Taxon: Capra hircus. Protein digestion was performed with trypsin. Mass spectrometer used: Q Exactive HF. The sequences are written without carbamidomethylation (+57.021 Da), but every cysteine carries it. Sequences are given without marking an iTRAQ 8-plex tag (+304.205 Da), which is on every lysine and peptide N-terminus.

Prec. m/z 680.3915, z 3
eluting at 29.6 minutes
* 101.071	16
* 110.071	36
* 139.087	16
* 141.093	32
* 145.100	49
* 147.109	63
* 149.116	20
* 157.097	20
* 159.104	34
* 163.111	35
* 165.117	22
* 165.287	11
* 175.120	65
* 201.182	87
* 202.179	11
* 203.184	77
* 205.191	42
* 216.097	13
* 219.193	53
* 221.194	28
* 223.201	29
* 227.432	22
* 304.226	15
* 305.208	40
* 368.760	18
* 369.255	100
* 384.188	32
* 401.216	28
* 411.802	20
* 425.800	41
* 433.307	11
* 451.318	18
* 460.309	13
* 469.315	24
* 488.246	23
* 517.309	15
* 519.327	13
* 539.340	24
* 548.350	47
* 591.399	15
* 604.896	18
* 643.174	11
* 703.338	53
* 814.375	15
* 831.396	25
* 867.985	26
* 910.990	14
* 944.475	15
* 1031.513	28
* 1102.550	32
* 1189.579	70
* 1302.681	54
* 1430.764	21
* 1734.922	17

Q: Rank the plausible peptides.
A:
#1 KISASLQSQSPER	0.99

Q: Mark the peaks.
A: 175.12 = y1; 401.22 = y3; 488.25 = y4; 703.34 = y6; 831.40 = y7; 944.48 = y8; 1031.51 = y9; 1102.55 = y10; 1189.58 = y11; 1302.68 = y12; 369.26 = b1(2+); 425.80 = b2(2+); 469.32 = b3(2+); 548.35 = b5(2+); 604.90 = b6(2+); 384.19 = y3-NH3; 814.38 = y7-NH3; 460.31 = b3-H2O(2+); 539.34 = b5-H2O(2+); 216.10 = QS internal; 101.07 = imm. Q

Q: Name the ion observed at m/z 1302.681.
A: What appears at m/z 1302.681 is y12, namely the last 12 residues (ISASLQSQSPER), charge 1+.

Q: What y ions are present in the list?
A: y1, y3, y4, y6, y7, y8, y9, y10, y11 and y12.

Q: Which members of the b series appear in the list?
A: b1, b2, b3, b5 and b6.

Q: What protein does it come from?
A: Signal recognition particle subunit SRP72 (A0A8C2P621), residues 325 to 337; the same sequence is also encoded elsewhere (other genes: 2).